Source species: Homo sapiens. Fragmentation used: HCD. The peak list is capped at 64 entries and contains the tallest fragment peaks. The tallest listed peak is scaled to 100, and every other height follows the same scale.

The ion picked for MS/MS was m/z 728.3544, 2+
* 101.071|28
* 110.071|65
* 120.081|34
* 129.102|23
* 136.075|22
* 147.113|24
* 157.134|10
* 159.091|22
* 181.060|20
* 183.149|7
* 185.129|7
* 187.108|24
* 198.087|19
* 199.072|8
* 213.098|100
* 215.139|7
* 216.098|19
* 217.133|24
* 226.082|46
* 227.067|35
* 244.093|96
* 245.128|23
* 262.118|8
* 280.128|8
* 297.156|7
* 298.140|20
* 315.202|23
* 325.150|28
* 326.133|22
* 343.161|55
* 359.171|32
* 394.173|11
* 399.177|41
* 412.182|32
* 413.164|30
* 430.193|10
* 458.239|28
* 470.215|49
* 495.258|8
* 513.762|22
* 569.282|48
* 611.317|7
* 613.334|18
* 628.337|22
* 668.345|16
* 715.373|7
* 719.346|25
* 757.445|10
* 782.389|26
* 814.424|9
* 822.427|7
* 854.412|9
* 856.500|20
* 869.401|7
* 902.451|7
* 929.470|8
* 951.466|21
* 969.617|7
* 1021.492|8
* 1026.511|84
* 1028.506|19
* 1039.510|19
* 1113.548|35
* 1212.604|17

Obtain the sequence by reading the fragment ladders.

The 2+ precursor ion, m/z 728.3544, has neutral mass 1454.694 Da.

The y series is read from the C-terminus and starts from water plus a proton (19.018):
y2 213.098: +194.080 = maybe G + H; order not shown
y3 399.177: +186.079 = W
y4 470.215: +71.038 = A
y5 569.282: +99.067 = V
y6 668.345: +99.063 = V
y7 782.389: +114.044 = N
y8 929.470: +147.081 = F
y9 1026.511: +97.041 = P
y10 1113.548: +87.037 = S
y11 1212.604: +99.056 = V
Subtracting the last y ion from MH+: 243.10 = maybe D + Q, or E + N, or G + W; order not shown

Series: b; read from: N-terminus; start: a proton (1.007):
b2 244.093: +243.086 = maybe D + Q, or E + N, or G + W; order not shown
b3 343.161: +99.068 = V
b4 430.193: +87.032 = S

The steps fix {243.086}VSPFNVVAW{194.080}, where a mass stands for residues that they leave open.

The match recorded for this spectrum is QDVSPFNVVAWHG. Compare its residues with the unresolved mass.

The gap of 243.086 is QD, calculated 243.086.
The gap of 194.080 is HG, calculated 194.080.
The peptide's calculated mass is 1454.694 Da.

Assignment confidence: confident
Ions assigned:
101.071: a1
110.071: H immonium
120.081: F immonium
159.091: W immonium
187.108: internal VS
213.098: y2
216.098: a2
217.133: internal PF-CO
226.082: b2-H2O
227.067: b2-NH3
244.093: b2
245.128: internal PF
262.118: internal FN
325.150: b3-H2O
326.133: b3-NH3
343.161: b3
359.171: internal PFN
399.177: y3
412.182: b4-H2O
413.164: b4-NH3
430.193: b4
458.239: internal PFNV
470.215: y4
513.762: y9^2
569.282: y5
668.345: y6
719.346: p-H2O^2
782.389: y7
929.470: y8
1026.511: y9
1039.510: b10-H2O
1113.548: y10
1212.604: y11